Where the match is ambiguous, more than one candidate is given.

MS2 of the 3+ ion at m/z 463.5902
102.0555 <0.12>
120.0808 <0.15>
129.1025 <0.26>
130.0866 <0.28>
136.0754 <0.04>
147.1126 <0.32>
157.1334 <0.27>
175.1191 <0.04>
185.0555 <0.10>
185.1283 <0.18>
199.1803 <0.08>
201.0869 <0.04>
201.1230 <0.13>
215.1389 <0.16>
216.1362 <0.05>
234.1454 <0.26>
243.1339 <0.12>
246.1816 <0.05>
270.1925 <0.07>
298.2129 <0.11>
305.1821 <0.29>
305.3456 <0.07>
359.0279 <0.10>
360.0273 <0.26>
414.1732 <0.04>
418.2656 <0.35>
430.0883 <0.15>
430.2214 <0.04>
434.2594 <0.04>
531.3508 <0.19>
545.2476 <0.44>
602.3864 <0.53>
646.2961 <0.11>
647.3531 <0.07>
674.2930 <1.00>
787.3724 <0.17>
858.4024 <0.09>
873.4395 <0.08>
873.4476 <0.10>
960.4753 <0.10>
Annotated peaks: b5 = 674.2930, y6 = 602.3864, b4 = 545.2476, y4 = 418.2656, y1 = 147.1126, y3 = 305.1821, y1-NH3 = 130.0866, int(IA-CO) = 157.1334, y1-H2O = 129.1025, y2 = 234.1454, y5 = 531.3508, int(IA) = 185.1283, b6 = 787.3724, int(EI-CO) = 215.1389, y4-NH3++ = 201.1230, immonium E = 102.0555, int(EI) = 243.1339, int(IAI) = 298.2129, a5 = 646.2961, b7 = 858.4024, b2 = 270.1925, y2-H2O = 216.1362, b3 = 430.2214
Interpretation: RIC(cam)DEIAIIASK
Conf.: near certain
Mods: carbamidomethylation on C3
Chemical formula: C59H105N17O19S
Theoretical neutral mass: 1387.7493 Da
Precursor mass error: -0.4 ppm
Share of listed intensity explained: 79%
Bonds covered: 10 of 11
Measured neutral mass: 1387.749 Da
Order not shown by the fragments: R1-I2

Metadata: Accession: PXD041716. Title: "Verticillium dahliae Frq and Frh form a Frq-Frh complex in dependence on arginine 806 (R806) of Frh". The analysed material came from Verticillium dahliae JR2. Sample conditions: strain: JR2; material: mycelium; medium: simulated xylem medium; time: 2 days; extract: GFP pull-down eluate. Proteins were digested with trypsin. The spectra were recorded on Q Exactive HF. Fragment m/z values are singly charged equivalents where a charge could be assigned, and as recorded otherwise.